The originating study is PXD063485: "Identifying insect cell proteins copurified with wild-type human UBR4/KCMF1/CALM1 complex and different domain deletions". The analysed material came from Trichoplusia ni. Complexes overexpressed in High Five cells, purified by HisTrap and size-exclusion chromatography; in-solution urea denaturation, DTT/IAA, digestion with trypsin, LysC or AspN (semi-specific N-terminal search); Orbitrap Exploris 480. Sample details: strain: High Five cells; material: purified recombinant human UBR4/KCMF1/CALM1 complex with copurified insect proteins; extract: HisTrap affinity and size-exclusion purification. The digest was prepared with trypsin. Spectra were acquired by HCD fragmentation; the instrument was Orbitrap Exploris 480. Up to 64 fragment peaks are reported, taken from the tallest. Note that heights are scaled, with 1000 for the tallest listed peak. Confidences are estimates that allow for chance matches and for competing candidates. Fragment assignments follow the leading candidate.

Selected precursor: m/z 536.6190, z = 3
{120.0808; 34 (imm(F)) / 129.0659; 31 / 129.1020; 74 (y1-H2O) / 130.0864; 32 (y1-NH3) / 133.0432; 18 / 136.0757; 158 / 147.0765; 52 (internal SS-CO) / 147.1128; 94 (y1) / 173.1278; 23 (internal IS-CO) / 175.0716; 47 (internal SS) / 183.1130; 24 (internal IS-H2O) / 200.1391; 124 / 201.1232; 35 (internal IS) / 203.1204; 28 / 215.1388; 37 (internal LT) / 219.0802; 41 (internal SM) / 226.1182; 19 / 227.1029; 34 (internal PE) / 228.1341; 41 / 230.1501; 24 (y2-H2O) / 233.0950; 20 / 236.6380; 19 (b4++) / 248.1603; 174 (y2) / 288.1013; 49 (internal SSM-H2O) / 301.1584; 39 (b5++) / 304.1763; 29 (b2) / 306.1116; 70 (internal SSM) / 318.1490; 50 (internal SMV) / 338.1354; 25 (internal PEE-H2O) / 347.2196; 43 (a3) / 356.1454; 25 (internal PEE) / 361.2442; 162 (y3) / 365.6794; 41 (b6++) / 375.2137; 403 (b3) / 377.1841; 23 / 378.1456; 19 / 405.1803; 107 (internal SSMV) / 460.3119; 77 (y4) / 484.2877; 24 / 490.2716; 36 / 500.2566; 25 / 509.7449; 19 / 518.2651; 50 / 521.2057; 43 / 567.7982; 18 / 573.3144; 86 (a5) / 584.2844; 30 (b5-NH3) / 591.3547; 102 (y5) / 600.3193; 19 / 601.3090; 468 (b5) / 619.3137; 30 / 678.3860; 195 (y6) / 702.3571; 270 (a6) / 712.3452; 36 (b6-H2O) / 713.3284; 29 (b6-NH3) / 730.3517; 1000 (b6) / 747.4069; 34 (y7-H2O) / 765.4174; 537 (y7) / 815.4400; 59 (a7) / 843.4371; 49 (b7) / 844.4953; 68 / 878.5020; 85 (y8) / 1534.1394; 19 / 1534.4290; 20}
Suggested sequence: RFAPEEISSMVLTK - 0.99
Modifications: none; Formula: C71H118N18O22S; Theoretical neutral mass: 1606.8389 Da; Precursor error: -2.3 ppm; Matched intensity: 85%; Cleavages seen: 12 of 13; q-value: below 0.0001; Observed mass: 1606.835 Da; Stretches of unproven order: R1-F2